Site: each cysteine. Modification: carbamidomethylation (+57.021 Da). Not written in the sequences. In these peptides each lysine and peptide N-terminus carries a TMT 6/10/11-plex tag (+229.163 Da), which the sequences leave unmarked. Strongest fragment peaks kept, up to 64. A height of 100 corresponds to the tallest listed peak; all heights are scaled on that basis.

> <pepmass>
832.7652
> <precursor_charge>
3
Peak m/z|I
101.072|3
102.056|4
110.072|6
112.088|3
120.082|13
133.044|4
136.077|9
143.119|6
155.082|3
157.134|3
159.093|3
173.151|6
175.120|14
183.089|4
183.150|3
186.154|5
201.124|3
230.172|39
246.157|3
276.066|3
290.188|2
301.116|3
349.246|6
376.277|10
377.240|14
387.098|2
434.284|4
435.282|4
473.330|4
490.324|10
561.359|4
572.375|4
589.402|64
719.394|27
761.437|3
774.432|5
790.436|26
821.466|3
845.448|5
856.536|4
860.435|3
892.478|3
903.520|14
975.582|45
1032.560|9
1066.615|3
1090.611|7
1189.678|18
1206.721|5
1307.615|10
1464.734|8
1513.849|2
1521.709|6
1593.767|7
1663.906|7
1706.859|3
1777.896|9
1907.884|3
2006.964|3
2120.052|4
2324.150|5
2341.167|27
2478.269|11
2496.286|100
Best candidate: FLNDAIECDVDAISDGKR
Probability: 50%
Not ruled out: FLNDAIECDVDALSDGKR [50%]
Fragment ions for the leading candidate:
175.120: y1
589.402: y3
975.582: y7
1090.611: y8
1189.678: y9
1464.734: y11
1593.767: y12
1706.859: y13
1777.896: y14
2006.964: y16
2120.052: y17
377.240: b1
490.324: b2
719.394: b4
790.436: b5
903.520: b6
1032.560: b7
1307.615: b9
1521.709: b11
1907.884: b15
572.375: y3-17
774.432: y5-17
349.246: a1
2496.286: precursor
201.124: internal IS
276.066: internal CD
301.116: internal NDA
102.056: imm(E)
112.088: imm(R-17)
120.082: imm(F)
133.044: imm(C(cam))
230.172: cleaved tag

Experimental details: Taxonomy: Cupriavidus necator H16. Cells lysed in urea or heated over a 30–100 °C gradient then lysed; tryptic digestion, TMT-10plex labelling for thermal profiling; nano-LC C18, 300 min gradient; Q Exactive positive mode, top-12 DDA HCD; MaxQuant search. Enzymatic digestion was performed using trypsin. Mass spectrometer used: Q Exactive. Note that fragments of known charge are reported as if singly charged.